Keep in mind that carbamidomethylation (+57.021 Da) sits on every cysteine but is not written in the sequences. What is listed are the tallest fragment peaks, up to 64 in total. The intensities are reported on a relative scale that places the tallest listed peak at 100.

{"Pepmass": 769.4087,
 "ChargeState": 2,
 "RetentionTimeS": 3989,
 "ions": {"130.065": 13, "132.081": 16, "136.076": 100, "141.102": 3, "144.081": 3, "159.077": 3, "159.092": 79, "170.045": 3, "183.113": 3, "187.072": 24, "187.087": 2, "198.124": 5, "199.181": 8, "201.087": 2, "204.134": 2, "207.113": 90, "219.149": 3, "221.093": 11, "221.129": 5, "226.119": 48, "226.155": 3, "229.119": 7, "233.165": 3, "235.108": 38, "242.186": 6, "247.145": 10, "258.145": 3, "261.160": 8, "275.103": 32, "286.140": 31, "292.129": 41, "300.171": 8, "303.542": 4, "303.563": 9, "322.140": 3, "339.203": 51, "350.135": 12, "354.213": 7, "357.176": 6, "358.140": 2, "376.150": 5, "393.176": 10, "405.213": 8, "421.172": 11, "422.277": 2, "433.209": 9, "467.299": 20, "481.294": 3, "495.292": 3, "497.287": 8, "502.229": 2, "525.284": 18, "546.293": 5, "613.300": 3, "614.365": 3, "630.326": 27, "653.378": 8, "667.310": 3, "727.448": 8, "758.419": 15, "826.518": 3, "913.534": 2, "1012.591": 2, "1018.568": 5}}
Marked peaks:
immonium Y	136.076
GE-CO internal	159.077
immonium W	159.092
GE internal	187.072
PQ-CO internal	198.124
a2	207.113
VF-CO internal	219.149
YG internal	221.093
PQ internal	226.119
KP internal	226.155
EV internal	229.119
FI-CO internal	233.165
b2	235.108
IK internal	242.186
VF internal	247.145
FI internal	261.160
GEV internal	286.140
b3	292.129
LW internal	300.171
PQL internal	339.203
YGE internal	350.135
KPQ internal	354.213
a4	393.176
y3	405.213
b4	421.172
GEVF internal	433.209
IKPQ internal	467.299
b5-H2O	502.229
PQLW internal	525.284
y5-NH3	613.300
y5	630.326
b6	667.310
y6	758.419
y8	1018.568
Interpretation: AYGEVFIKPQLWS
ID confidence: 0.99
Chemical formula: C75H108N16O19 | Theoretical neutral mass: 1536.7977 Da | Precursor error: +3.4 ppm | Matched intensity: 81% | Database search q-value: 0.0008 | From protein: Pentraxin family member (CRP, F6PZG1) | Location: 211-223 | Taxon: Equus caballus | Neutral mass: 1536.803 Da | Order not fixed by the main ion series: A1-Y2, P9-Q10, L11-S13

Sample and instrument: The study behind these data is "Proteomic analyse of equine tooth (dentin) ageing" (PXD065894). Species of origin: Equus caballus. Label-free proteomics of equine cheek tooth dentin to find protein changes with ageing and with dental disease (apical infection). Teeth came from three groups of five horses: mature adult, old (healthy, age-matched control for disease) and diseased; this dataset is the dentin part of a four-tissue study. Sample details: material: dentin. The sample was digested using trypsin. Instrument: Q Exactive HF.